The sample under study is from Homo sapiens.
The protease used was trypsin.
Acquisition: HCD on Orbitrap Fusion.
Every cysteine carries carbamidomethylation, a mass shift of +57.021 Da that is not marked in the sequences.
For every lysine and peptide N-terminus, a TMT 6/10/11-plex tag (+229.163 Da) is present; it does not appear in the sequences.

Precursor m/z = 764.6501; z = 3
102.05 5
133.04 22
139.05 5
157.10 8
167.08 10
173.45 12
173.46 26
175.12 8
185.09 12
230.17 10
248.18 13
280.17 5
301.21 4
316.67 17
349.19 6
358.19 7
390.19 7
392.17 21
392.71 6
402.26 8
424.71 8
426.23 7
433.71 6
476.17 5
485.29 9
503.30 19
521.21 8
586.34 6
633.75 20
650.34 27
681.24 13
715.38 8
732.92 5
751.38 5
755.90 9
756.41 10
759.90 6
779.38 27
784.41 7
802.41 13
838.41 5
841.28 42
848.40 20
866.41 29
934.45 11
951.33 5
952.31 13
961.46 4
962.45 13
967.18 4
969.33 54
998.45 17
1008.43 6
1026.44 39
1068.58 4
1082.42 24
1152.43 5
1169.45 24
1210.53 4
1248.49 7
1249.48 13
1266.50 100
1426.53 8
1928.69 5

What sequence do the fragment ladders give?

The precursor m/z of 764.6501 at charge 3+ translates to a neutral mass of 2290.928 Da.

y-ion ladder, read starting at the C-terminus, from H2O plus a proton (19.018):
y1 175.12: +156.10 = R
y3 392.17: +217.05 = maybe C(+57.02) + G; order not shown
y4 521.21: +129.04 = E
y5 681.24: +160.03 = C(+57.02)
y6 841.28: +160.04 = C(+57.02)
y7 969.33: +128.05 = Q
y8 1082.42: +113.09 = L/I
y9 1169.45: +87.03 = S
y10 1266.50: +97.05 = P
y11 1426.53: +160.03 = C(+57.02)
What is left from the last y ion to MH+: 865.41 = a gap, not read here

From the N-terminus, the b series, with one proton (1.007) as its origin:
b1 301.21: +300.20 = A with the terminal +229.16
b2 402.26: +101.05 = T
b3 503.30: +101.04 = T
b4 650.34: +147.04 = M(+15.99)
b5 779.38: +129.04 = E
b6 866.41: +87.03 = S
b7 1026.44: +160.03 = C(+57.02)
b9 1210.53: +184.09 = maybe P + S; order not shown

Sequence with mass gaps: ATTM(+15.99)ESCPSLQCCE<gap 217.05>R. Mass does not tell L from I, so L stands for either.

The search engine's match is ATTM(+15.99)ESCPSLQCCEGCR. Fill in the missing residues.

GC(+57.02) accounts for the 217.05 gap (calc. 217.052).
Its calculated mass is 2290.931 Da, and the precursor gives 2290.928.

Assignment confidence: 99%
Fragment matches:
1266.50 y10
969.33 y7
841.28 y6
1026.44 b7
866.41 b6
779.38 b5
650.34 b4
1169.45 y9
1082.42 y8
133.04 imm(C(cam))
392.17 y3
633.75 y10++
848.40 b6-H2O
503.30 b3
998.45 a7
681.24 y5
802.41 b6-CH4SO
952.31 y7-NH3
962.45 b7-CH4SO
1249.48 y10-NH3
185.09 int(PS)
167.08 int(PS-H2O)
230.17 whole tag
485.29 b3-H2O
175.12 y1
521.21 y4
715.38 b5-CH4SO
1426.53 y11
402.26 b2
157.10 int(PS-CO)
1248.49 y10-H2O
426.23 int(PSLQ)
1008.43 b7-H2O
586.34 b4-CH4SO
951.33 y7-H2O
102.05 imm(E)
476.17 y7-H2O++
838.41 a6
751.38 a5
1152.43 y9-NH3
1210.53 b9
301.21 b1